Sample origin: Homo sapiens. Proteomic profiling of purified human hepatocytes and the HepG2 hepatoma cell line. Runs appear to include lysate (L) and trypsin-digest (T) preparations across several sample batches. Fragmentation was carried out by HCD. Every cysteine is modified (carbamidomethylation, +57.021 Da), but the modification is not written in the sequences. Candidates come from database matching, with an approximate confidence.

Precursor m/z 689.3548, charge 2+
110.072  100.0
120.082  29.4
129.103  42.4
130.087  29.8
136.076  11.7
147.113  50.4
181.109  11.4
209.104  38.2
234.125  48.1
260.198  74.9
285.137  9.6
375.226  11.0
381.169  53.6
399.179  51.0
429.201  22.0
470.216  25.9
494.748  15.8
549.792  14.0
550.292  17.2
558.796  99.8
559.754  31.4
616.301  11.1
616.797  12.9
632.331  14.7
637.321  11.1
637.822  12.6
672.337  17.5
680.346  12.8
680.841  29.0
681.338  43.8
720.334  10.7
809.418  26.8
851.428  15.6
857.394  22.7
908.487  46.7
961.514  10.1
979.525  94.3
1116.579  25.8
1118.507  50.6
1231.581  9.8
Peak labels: 147.113 y1 +K; 260.198 y2 +L; 375.226 y3 +D; 809.418 y6 +YRD; 908.487 y7 +V; 979.525 y8 +A; 1116.579 y9 +H; 558.796 y9(2+); 632.331 y10(2+) +F; 399.179 b3 +NFH; 470.216 b4 +A; 1118.507 b9; 559.754 b9(2+); 1231.581 b10 +L; 616.301 b10(2+); 129.103 y1-18; 130.087 y1-17; 961.514 y8-18; 549.792 y9-18(2+); 381.169 b3-18; 234.125 a2; 680.346 precursor-18(2+); 680.841 precursor-17(2+); 181.109 int HA-28; 209.104 int HA; 285.137 int FH; 110.072 imm. H; 120.082 imm. F; 136.076 imm. Y; 550.292 y9-18(2+) 13C; 681.338 precursor-17(2+) 13C
Candidate: NFHAVYRDDLK
How sure: high
Modified residues: none; Monoisotopic mass: 1376.6837 Da; Observed mass: 1376.695 Da